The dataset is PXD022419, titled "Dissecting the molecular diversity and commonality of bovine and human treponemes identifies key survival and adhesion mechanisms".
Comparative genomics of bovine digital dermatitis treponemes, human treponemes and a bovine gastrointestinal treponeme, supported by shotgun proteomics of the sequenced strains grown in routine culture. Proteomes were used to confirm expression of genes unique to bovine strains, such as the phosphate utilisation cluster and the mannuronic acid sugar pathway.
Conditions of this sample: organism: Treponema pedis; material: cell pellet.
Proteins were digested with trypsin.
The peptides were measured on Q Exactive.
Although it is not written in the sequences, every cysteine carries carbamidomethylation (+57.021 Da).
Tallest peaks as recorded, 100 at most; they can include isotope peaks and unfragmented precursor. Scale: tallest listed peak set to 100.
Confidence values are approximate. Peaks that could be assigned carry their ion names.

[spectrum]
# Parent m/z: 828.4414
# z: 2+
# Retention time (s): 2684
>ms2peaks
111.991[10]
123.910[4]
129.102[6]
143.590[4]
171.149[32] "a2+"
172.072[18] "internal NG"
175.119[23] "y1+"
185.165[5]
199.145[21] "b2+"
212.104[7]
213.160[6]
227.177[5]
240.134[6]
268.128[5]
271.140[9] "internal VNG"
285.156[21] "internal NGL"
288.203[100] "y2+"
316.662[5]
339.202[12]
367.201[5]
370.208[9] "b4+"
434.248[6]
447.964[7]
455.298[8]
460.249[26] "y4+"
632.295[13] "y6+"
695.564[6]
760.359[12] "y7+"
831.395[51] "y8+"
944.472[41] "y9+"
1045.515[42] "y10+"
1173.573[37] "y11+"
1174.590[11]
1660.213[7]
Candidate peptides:
  VVNGLQTIAQGDGDLR (prob. 0.99)
Modifications: none; Formula: C69H118N22O25; Mass error: +2.7 ppm; Matched intensity: 79%; Backbone bonds with an ion: 11 of 15; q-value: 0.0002; Source protein: Methyl-accepting chemotaxis protein (TPE_2149, S6A1F2)